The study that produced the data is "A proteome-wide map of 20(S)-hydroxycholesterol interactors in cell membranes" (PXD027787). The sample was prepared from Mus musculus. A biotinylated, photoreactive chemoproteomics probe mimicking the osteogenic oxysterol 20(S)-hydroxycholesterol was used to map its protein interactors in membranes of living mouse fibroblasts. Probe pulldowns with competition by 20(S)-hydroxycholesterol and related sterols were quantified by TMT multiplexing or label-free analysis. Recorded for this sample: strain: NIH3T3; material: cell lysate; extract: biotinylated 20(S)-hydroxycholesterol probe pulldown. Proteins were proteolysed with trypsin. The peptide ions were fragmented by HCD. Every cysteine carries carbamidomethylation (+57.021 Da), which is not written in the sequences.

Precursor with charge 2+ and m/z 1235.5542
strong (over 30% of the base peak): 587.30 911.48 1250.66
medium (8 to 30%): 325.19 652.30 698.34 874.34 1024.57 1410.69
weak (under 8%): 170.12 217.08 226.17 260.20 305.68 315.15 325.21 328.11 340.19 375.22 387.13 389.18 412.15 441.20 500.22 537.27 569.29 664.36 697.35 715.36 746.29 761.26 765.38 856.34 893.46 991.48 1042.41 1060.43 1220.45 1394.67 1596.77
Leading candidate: LDSEEGDGAWCPEIPVQPDDLK
Confidence: 0.90
Modified residues: only the fixed ones
Explained intensity: 93%
Backbone bonds with an ion: 10 of 21
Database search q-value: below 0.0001
Protein: Discoidin domain-containing receptor 2 (Ddr2, Q62371)
Position in protein: 63-84
Fragment assignments: [(217.08, "SE internal"), (260.20, "y2"), (315.15, "GAW internal"), (325.19, "PVQ internal"), (328.11, "PDD internal"), (340.19, "PEI internal"), (375.22, "y3"), (387.13, "CPE internal"), (441.20, "PDDL internal"), (500.22, "CPEI internal"), (537.27, "PVQPD internal"), (569.29, "y5-H2O"), (587.30, "y5"), (652.30, "PVQPDD internal"), (664.36, "PEIPVQ internal"), (697.35, "y6-H2O"), (698.34, "y6-NH3"), (715.36, "y6"), (746.29, "b7"), (856.34, "b9-H2O"), (874.34, "b9"), (893.46, "y8-H2O"), (911.48, "y8"), (1024.57, "y9"), (1042.41, "b10-H2O"), (1060.43, "b10"), (1220.45, "b11"), (1250.66, "y11"), (1410.69, "y12"), (1596.77, "y13")]